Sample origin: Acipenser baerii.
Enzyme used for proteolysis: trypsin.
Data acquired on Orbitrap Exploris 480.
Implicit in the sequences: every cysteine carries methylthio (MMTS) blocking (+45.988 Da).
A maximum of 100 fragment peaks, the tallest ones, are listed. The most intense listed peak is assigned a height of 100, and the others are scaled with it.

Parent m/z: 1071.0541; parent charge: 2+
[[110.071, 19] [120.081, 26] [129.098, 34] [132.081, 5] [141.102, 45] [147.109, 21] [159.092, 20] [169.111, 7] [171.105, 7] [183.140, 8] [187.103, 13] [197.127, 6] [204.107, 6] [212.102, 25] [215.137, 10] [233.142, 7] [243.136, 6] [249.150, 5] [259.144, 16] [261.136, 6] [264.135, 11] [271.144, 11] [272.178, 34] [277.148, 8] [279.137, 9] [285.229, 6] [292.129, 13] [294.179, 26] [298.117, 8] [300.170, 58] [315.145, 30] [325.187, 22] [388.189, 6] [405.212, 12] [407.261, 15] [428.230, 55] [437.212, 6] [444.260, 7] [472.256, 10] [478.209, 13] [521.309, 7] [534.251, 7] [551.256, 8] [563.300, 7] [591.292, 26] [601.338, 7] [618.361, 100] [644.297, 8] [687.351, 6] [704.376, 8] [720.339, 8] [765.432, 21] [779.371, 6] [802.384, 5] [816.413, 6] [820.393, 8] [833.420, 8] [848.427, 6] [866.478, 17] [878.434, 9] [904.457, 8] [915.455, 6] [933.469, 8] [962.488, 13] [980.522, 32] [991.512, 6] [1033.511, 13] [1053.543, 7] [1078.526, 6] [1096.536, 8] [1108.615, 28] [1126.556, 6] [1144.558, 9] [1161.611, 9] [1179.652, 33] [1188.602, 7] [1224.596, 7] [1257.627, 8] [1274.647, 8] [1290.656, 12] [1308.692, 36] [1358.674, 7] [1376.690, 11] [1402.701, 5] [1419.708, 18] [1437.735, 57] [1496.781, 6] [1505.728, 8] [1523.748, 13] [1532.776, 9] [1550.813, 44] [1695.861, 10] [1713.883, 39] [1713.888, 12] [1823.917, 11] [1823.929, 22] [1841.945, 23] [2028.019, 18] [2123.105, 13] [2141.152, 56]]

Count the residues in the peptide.
It has 17 residues.

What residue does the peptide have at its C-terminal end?
K = lysine.

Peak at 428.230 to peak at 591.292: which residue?
The peaks are 163.062 apart, matching tyrosine (Y) with residue mass 163.063.

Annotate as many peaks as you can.
120.081: immonium F
159.092: immonium W
212.102: int PN
215.137: int LE-CO
243.136: int LE
264.135: int QY-CO
272.178: a(2)
292.129: int QY
294.179: y(2)
300.170: b(2)
315.145: int WQ
325.187: int PNL
405.212: int QYL
407.261: y(3)
428.230: b(3)
472.256: int FPNL
478.209: int WQY
521.309: y(4)
563.300: a(4)
591.292: b(4)
601.338: y(5)-NH3
618.361: y(5)
687.351: b(5)-NH3
704.376: b(5)
765.432: y(6)
802.384: b(13)-NH3^2+
833.420: b(6)
866.478: y(7)
915.455: b(15)-H2O^2+
980.522: y(8)
1033.511: b(8)
1108.615: y(9)
1144.558: b(9)-NH3
1179.652: y(10)
1257.627: b(10)-H2O
1308.692: y(11)
1358.674: b(11)-H2O
1376.690: b(11)
1437.735: y(12)
1505.728: b(12)-H2O
1523.748: b(12)
1550.813: y(13)
1695.861: y(14)-H2O
1713.883: y(14)
1823.929: y(15)-H2O
1841.945: y(15)
2028.019: y(16)

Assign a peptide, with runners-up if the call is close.
IWQYLEEAKNTFPNLFK, probability 0.99